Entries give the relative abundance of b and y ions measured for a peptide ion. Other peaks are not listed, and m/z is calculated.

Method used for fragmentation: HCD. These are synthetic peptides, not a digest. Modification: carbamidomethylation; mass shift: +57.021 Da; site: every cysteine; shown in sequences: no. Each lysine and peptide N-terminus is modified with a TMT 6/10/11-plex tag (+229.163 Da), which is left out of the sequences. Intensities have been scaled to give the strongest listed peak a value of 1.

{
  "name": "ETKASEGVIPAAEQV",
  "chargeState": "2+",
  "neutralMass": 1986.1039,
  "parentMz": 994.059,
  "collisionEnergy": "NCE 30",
  "mz": [246.145,359.213,375.187,446.225,581.329,614.314,630.864,687.406,727.398,735.932,771.451,806.969,817.518,871.490,888.555,935.520,975.588,1104.630,1161.652,1260.720,1373.804,1541.894,1612.931,1741.974],
  "intensity": [0.09,0.02,0.03,0.02,0.09,0.56,0.50,1.00,0.06,0.06,0.24,0.16,0.03,0.21,0.04,0.12,0.02,0.05,0.05,0.26,0.44,0.02,0.02,0.02],
  "ann": ["y2+","b1+","y3+","y4+","b7++","y6+","b8++","b9++","y7+","b10++","b11++","b12++","b3+","b13++","b4+","b14++","b5+","b6+","b7+","b8+","b9+","b11+","b12+","b13+"]
}

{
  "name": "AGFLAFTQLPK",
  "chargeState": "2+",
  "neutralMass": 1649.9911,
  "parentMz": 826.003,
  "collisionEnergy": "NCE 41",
  "mz": [301.207,358.229,376.276,473.328,505.297,586.413,618.381,689.418,714.471,815.519,836.487,937.534,962.587,1033.624,1065.593,1178.677],
  "intensity": [0.18,0.26,0.20,1.00,0.54,0.10,0.44,0.46,0.03,0.05,0.19,0.11,0.02,0.02,0.12,0.03],
  "ann": ["b1+","b2+","y1+","y2+","b3+","y3+","b4+","b5+","y4+","y5+","b6+","b7+","y6+","y7+","b8+","b9+"]
}

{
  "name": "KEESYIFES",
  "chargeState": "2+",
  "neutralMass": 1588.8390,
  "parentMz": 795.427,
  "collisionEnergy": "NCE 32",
  "mz": [106.050,235.092,382.161,466.776,548.308,587.428,604.850,678.384,716.471,742.906,845.513,932.545,1095.609,1208.693,1355.761],
  "intensity": [0.01,0.03,0.02,0.26,1.00,0.02,0.89,0.43,0.02,0.39,0.03,0.05,0.15,0.07,0.01],
  "ann": ["y1+","y2+","y3+","b4++","b5++","b1+","b6++","b7++","b2+","b8++","b3+","b4+","b5+","b6+","b7+"]
}